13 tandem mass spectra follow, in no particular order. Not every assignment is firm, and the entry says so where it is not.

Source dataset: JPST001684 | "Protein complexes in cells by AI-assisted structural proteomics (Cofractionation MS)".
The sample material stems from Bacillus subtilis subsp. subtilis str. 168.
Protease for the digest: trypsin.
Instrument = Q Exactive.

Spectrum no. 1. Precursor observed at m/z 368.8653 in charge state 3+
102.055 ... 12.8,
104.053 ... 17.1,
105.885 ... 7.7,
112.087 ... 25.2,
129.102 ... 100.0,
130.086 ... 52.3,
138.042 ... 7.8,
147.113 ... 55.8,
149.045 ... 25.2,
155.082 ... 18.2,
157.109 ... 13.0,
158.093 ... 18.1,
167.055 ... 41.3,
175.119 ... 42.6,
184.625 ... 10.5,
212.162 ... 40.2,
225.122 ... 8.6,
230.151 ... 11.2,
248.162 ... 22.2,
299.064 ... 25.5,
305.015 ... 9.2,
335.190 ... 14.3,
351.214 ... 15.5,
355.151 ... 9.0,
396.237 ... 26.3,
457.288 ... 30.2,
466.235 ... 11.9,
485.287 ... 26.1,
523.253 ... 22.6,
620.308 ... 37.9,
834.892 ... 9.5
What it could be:
1) RKAEPGMSTK | 0.99
Fragment ions: 147.113 -> y(1); 248.162 -> y(2); 335.190 -> y(3); 466.235 -> y(4); 523.253 -> y(5); 620.308 -> y(6); 485.287 -> b(4); 129.102 -> y(1)-H2O; 130.086 -> y(1)-NH3; 230.151 -> y(2)-H2O; 457.288 -> a(4); 102.055 -> E immonium; 104.053 -> M immonium; 112.087 -> R-NH3 immonium

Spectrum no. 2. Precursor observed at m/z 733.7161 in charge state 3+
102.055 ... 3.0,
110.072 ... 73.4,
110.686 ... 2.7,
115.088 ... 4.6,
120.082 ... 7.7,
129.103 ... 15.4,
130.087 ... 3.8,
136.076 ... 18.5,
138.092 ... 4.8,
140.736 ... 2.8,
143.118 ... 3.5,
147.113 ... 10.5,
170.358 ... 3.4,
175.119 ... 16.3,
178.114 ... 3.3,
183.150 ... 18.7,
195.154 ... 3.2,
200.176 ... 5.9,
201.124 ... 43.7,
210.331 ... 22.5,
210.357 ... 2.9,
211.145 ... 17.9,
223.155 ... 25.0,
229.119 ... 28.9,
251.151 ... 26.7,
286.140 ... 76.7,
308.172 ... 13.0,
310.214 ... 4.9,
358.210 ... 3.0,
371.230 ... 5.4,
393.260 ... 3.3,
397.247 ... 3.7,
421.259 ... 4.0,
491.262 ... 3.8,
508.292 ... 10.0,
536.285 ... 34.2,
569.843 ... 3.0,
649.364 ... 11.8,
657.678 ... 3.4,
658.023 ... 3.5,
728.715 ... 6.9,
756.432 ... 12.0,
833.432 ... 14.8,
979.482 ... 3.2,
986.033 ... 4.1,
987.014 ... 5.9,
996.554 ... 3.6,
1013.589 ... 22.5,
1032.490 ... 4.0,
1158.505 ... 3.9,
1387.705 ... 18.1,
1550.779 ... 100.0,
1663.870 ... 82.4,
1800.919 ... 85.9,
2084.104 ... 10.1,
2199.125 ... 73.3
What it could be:
1) DLGLHIYAC[+71.0371]ETRPVLQGSR | 0.90
Fragment ions: 175.119 -> y(1); 756.432 -> y(7); 1013.589 -> y(9); 1387.705 -> y(12); 1550.779 -> y(13); 1663.870 -> y(14); 1800.919 -> y(15); 657.678 -> y(17)^3+; 2084.104 -> y(18); 229.119 -> b(2); 286.140 -> b(3); 536.285 -> b(5); 649.364 -> b(6); 996.554 -> y(9)-NH3; 201.124 -> a(2); 508.292 -> a(5); 2199.125 -> prec; 223.155 -> int LH-CO; 251.151 -> int LH; 308.172 -> int GLH; 310.214 -> int PVL; 421.259 -> int LGLH; 102.055 -> E immonium; 110.072 -> H immonium; 136.076 -> Y immonium

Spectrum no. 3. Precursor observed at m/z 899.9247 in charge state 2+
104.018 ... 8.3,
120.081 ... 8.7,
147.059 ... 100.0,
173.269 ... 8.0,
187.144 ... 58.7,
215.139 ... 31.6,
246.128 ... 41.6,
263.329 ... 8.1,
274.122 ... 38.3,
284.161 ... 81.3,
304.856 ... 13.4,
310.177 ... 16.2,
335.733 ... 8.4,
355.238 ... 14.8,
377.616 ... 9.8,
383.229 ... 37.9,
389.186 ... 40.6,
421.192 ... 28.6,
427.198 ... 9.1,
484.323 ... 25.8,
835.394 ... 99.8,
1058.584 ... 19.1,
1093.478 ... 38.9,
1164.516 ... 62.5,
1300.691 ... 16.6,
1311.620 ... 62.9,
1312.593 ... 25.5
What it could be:
1) TIC[+71.0371]VFAGSNPGGNEAYK | 0.90
Fragment ions: 310.177 -> y(2); 835.394 -> y(8); 1093.478 -> y(11); 1164.516 -> y(12); 215.139 -> b(2); 389.186 -> b(3); 187.144 -> a(2); 246.128 -> int C[+71.0371]V-CO; 274.122 -> int C[+71.0371]V; 421.192 -> int C[+71.0371]VF; 120.081 -> F immonium

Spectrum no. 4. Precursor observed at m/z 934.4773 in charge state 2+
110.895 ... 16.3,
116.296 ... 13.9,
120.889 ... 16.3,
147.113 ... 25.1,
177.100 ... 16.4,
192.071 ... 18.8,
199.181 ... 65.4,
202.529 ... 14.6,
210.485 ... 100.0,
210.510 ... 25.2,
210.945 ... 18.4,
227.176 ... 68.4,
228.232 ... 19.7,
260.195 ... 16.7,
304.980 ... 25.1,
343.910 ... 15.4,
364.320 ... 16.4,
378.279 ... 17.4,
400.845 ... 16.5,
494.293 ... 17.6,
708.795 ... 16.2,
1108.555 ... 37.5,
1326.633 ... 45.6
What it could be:
1) LLESVM(ox)AGTEQAQSFLK | 0.90
Fragment ions: 147.113 -> y(1); 260.195 -> y(2); 494.293 -> y(4); 1108.555 -> y(10); 1326.633 -> y(12); 227.176 -> b(2); 199.181 -> a(2)

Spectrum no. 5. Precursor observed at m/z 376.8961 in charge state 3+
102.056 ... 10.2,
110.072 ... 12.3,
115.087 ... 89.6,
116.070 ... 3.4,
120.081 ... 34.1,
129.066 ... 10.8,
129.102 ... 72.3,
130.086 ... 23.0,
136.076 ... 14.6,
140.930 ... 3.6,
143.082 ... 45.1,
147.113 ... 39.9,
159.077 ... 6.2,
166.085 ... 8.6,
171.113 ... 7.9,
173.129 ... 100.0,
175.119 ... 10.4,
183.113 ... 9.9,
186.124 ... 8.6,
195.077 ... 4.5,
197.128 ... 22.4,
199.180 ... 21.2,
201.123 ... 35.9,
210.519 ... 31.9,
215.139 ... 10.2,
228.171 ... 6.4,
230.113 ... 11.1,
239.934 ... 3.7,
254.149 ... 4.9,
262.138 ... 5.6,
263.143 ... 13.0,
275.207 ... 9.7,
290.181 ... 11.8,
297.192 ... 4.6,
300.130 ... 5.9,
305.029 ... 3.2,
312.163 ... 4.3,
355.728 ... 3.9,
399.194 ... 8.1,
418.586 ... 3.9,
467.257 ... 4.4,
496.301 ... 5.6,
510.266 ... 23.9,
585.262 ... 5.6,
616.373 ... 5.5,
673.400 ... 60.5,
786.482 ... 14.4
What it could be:
1) AASLIGGANVKK | 0.99
Fragment ions: 147.113 -> y(1); 275.207 -> y(2); 616.373 -> y(6); 673.400 -> y(7); 786.482 -> y(8); 143.082 -> b(2); 230.113 -> b(3); 129.102 -> y(1)-H2O; 130.086 -> y(1)-NH3; 115.087 -> a(2); 300.130 -> int GGAN

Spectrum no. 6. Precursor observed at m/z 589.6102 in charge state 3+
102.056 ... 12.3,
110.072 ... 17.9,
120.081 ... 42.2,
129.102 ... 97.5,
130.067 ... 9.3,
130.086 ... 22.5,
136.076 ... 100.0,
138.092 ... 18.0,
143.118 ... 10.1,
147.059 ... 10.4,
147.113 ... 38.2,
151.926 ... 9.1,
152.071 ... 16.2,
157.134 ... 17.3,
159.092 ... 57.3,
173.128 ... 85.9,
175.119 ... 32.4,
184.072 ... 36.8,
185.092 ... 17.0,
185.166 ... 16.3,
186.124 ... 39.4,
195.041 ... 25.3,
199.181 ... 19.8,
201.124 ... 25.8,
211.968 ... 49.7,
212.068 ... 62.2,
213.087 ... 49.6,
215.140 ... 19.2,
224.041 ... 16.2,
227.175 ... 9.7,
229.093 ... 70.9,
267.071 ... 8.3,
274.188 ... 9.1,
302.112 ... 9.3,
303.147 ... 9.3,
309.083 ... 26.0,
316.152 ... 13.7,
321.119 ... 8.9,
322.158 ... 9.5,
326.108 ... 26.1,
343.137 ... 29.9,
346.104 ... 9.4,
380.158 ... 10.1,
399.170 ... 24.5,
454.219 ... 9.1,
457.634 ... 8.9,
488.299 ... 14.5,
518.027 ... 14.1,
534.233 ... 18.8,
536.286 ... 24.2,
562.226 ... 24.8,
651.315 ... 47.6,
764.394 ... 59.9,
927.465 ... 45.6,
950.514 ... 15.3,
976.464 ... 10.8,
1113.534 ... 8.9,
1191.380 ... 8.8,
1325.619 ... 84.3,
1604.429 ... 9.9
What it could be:
1) NNNVPDWYIDSC[+71.0371]KK | 0.90
Fragment ions: 147.113 -> y(1); 536.286 -> y(4); 651.315 -> y(5); 764.394 -> y(6); 927.465 -> y(7); 1113.534 -> y(8); 1325.619 -> y(10); 229.093 -> b(2); 343.137 -> b(3); 129.102 -> y(1)-H2O; 130.086 -> y(1)-NH3; 212.068 -> b(2)-NH3; 326.108 -> b(3)-NH3; 185.092 -> int PD-CO; 213.087 -> int PD; 302.112 -> int DW; 303.147 -> int C[+71.0371]K; 316.152 -> int IDS; 562.226 -> int PDWY; 136.076 -> Y immonium; 159.092 -> W immonium

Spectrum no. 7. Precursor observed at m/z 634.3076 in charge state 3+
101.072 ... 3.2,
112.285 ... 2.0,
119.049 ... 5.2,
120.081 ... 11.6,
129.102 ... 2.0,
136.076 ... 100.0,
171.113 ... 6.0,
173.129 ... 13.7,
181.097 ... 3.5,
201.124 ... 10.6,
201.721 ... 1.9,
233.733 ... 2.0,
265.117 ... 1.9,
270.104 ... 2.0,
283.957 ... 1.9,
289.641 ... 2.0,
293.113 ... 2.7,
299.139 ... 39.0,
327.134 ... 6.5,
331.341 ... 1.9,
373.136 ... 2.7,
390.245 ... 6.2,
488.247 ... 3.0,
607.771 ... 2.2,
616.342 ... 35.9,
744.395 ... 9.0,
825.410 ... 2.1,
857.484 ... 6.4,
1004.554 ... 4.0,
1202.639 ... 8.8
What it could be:
1) YYEENPTFIQPESRK | 0.99
Fragment ions: 390.245 -> y(3); 616.342 -> y(5); 744.395 -> y(6); 857.484 -> y(7); 1004.554 -> y(8); 1202.639 -> y(10); 327.134 -> b(2); 129.102 -> y(1)-H2O; 299.139 -> a(2); 265.117 -> int YE-CO; 293.113 -> int YE; 373.136 -> int EEN; 101.072 -> Q immonium; 120.081 -> F immonium; 136.076 -> Y immonium

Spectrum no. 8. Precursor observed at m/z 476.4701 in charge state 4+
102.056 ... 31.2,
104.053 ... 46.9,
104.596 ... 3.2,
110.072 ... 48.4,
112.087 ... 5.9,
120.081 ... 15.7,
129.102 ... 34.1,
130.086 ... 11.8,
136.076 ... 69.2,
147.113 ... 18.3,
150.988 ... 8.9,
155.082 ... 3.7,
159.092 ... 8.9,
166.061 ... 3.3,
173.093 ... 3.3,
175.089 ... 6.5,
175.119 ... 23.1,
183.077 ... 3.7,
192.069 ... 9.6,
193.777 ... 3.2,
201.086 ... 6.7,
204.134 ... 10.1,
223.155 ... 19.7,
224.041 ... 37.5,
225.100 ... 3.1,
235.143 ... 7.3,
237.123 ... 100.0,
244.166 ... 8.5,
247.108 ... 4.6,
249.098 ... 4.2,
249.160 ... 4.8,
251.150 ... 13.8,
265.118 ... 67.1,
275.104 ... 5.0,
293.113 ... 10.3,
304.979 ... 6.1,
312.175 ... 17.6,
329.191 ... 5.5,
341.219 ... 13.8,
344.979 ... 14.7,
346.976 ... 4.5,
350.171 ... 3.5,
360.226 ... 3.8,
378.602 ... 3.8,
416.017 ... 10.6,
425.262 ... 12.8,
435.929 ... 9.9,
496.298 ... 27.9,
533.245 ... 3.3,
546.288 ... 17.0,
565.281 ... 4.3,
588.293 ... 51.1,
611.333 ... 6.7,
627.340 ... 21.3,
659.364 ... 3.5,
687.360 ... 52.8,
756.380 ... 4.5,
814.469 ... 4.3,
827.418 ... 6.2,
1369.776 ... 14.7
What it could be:
1) MASHAQGTYEAEMALHR | 0.90
Fragment ions: 175.119 -> y(1); 312.175 -> y(2); 425.262 -> y(3); 496.298 -> y(4); 627.340 -> y(5); 756.380 -> y(6); 827.418 -> y(7); 175.089 -> a(2); 102.056 -> E immonium; 104.053 -> M immonium; 110.072 -> H immonium; 112.087 -> R-NH3 immonium; 136.076 -> Y immonium

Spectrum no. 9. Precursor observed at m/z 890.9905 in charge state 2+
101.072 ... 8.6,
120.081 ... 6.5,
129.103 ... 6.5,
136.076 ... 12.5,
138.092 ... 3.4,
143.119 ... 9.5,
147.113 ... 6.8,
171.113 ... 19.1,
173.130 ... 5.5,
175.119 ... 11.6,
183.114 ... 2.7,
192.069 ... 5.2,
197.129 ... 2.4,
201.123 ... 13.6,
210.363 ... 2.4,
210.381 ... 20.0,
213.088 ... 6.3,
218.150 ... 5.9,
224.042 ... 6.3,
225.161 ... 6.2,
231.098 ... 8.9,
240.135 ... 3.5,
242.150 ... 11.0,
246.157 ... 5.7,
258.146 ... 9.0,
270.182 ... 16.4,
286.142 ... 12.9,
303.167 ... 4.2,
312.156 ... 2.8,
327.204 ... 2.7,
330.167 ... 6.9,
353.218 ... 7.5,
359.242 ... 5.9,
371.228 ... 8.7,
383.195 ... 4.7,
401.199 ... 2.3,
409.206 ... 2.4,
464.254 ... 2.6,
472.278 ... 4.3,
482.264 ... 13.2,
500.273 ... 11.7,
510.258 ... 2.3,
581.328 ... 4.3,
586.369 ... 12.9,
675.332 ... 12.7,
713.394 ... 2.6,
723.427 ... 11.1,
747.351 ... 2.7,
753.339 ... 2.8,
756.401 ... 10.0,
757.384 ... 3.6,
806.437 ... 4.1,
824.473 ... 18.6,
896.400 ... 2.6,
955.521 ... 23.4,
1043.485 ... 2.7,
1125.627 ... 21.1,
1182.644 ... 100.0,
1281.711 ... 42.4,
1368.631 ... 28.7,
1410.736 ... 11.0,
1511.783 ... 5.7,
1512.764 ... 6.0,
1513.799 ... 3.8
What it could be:
1) GLVTEVGGLMTHGAVIAR | 0.99
Fragment ions: 175.119 -> y(1); 246.157 -> y(2); 359.242 -> y(3); 586.369 -> y(6); 723.427 -> y(7); 824.473 -> y(8); 955.521 -> y(9); 1125.627 -> y(11); 1182.644 -> y(12); 1281.711 -> y(13); 1410.736 -> y(14); 1511.783 -> y(15); 756.401 -> y(15)^2+; 171.113 -> b(2); 270.182 -> b(3); 371.228 -> b(4); 500.273 -> b(5); 713.394 -> b(8); 353.218 -> b(4)-H2O; 482.264 -> b(5)-H2O; 581.328 -> b(6)-H2O; 143.119 -> a(2); 472.278 -> a(5); 173.130 -> int VT-CO; 183.114 -> int VT-H2O; 201.123 -> int VT; 213.088 -> int TE-H2O; 231.098 -> int TE; 286.142 -> int EVG; 312.156 -> int VTE-H2O; 327.204 -> int VGGL; 330.167 -> int VTE

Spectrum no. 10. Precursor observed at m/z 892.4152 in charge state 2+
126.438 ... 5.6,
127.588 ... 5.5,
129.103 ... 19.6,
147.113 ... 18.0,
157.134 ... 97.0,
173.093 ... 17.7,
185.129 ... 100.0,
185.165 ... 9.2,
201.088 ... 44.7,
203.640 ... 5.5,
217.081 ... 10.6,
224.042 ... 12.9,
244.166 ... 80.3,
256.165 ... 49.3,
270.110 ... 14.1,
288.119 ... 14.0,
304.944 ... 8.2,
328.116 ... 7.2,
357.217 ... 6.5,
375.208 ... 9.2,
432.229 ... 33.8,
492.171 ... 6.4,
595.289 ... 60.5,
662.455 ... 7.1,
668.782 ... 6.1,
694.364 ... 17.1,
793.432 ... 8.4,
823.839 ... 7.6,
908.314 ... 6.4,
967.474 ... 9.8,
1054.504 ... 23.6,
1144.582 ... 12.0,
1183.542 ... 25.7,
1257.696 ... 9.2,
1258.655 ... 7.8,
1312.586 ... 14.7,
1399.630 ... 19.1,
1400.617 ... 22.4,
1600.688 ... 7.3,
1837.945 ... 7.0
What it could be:
1) AIAESEESC[+71.0371]VVYGMPK | 0.90
Fragment ions: 147.113 -> y(1); 244.166 -> y(2); 375.208 -> y(3); 432.229 -> y(4); 595.289 -> y(5); 694.364 -> y(6); 793.432 -> y(7); 967.474 -> y(8); 1054.504 -> y(9); 1183.542 -> y(10); 1312.586 -> y(11); 1399.630 -> y(12); 185.129 -> b(2); 256.165 -> b(3); 129.103 -> y(1)-H2O; 157.134 -> a(2); 173.093 -> int AE-CO; 201.088 -> int AE; 217.081 -> int ES; 270.110 -> int AES-H2O; 288.119 -> int AES

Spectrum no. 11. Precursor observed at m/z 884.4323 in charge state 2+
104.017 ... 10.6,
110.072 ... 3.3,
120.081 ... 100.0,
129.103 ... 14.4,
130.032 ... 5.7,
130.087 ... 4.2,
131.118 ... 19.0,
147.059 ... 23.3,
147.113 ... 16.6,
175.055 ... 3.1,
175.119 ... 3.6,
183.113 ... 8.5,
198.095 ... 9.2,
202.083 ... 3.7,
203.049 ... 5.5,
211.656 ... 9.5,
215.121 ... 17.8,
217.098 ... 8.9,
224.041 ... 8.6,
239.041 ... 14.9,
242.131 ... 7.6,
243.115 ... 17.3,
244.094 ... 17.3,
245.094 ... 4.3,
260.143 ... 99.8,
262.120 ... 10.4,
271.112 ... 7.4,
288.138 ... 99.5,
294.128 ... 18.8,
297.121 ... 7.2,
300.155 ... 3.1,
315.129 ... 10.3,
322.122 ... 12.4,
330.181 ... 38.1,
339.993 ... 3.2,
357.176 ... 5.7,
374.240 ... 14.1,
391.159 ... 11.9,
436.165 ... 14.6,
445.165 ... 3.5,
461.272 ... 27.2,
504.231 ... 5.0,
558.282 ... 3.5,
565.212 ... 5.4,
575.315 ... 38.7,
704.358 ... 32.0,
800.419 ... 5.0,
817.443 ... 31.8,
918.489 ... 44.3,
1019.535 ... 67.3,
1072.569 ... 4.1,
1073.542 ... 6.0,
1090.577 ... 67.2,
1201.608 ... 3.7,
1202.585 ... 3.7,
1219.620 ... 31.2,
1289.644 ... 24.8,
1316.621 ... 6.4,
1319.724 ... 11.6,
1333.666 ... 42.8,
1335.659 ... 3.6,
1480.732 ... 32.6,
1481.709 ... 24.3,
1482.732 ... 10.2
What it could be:
1) LC[+71.0371]FNEATTLENSNLK | 0.90
Fragment ions: 147.113 -> y(1); 374.240 -> y(3); 461.272 -> y(4); 575.315 -> y(5); 704.358 -> y(6); 817.443 -> y(7); 918.489 -> y(8); 1019.535 -> y(9); 1090.577 -> y(10); 1219.620 -> y(11); 1333.666 -> y(12); 1480.732 -> y(13); 288.138 -> b(2); 129.103 -> y(1)-H2O; 130.087 -> y(1)-NH3; 800.419 -> y(7)-NH3; 1072.569 -> y(10)-H2O; 1073.542 -> y(10)-NH3; 1201.608 -> y(11)-H2O; 1202.585 -> y(11)-NH3; 260.143 -> a(2); 202.083 -> int NS; 244.094 -> int NE; 262.120 -> int FN; 294.128 -> int C[+71.0371]F-CO; 297.121 -> int NEA-H2O; 315.129 -> int NEA; 322.122 -> int C[+71.0371]F; 357.176 -> int LEN; 391.159 -> int FNE; 436.165 -> int C[+71.0371]FN; 445.165 -> int ENSN; 565.212 -> int C[+71.0371]FNE; 120.081 -> F immonium

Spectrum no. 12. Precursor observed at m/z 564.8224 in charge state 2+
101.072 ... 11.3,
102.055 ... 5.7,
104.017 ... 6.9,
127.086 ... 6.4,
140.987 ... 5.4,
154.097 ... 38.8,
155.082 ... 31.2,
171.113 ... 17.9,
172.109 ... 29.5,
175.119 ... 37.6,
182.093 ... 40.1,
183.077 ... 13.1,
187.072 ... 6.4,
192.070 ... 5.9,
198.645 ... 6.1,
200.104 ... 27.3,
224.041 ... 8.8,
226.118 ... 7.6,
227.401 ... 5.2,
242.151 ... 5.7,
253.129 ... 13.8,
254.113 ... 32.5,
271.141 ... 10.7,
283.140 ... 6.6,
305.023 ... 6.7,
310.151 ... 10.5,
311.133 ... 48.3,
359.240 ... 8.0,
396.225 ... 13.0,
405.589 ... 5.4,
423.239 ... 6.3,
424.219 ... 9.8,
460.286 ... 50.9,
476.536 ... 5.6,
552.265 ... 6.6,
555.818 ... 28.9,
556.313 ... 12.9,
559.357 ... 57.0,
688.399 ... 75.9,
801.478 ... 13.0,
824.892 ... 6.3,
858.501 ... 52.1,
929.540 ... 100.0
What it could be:
1) QAAVRNWKR | 0.80
Fragment ions: 175.119 -> y(1); 858.501 -> y(6); 929.540 -> y(7); 200.104 -> b(2); 271.141 -> b(3); 182.093 -> b(2)-H2O; 183.077 -> b(2)-NH3; 253.129 -> b(3)-H2O; 254.113 -> b(3)-NH3; 101.072 -> a(1); 172.109 -> a(2); 555.818 -> prec-H2O^2+; 556.313 -> prec-NH3^2+; 171.113 -> int AV; 242.151 -> int AAV

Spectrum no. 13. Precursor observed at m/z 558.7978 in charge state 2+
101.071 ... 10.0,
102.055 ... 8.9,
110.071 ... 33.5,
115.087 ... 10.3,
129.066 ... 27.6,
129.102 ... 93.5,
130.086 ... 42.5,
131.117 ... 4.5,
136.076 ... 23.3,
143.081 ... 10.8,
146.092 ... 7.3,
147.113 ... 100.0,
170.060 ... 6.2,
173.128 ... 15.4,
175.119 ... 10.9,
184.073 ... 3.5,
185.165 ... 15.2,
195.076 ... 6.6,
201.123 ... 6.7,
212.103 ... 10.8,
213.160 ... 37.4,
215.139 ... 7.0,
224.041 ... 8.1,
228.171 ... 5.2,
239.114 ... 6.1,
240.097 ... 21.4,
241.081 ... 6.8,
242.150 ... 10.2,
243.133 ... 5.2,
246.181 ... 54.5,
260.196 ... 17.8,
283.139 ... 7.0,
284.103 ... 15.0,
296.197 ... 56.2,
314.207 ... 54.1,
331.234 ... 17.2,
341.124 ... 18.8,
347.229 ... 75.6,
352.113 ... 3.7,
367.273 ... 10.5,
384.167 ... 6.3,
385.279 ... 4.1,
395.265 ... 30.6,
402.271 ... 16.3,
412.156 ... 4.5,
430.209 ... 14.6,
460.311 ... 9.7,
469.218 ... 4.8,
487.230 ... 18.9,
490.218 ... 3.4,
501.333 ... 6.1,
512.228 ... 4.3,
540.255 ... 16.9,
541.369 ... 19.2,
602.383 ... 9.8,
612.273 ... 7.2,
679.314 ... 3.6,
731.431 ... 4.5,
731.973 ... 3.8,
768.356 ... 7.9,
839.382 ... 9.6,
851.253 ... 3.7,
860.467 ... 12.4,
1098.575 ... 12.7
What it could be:
1) QQEETVAALK | 0.99
Fragment ions: 147.113 -> y(1); 260.196 -> y(2); 331.234 -> y(3); 402.271 -> y(4); 501.333 -> y(5); 602.383 -> y(6); 731.431 -> y(7); 860.467 -> y(8); 129.102 -> y(1)-H2O; 130.086 -> y(1)-NH3; 314.207 -> y(3)-NH3; 239.114 -> b(2)-H2O; 240.097 -> b(2)-NH3; 768.356 -> b(7)-H2O; 839.382 -> b(8)-H2O; 101.071 -> a(1); 242.150 -> int VAA; 102.055 -> E immonium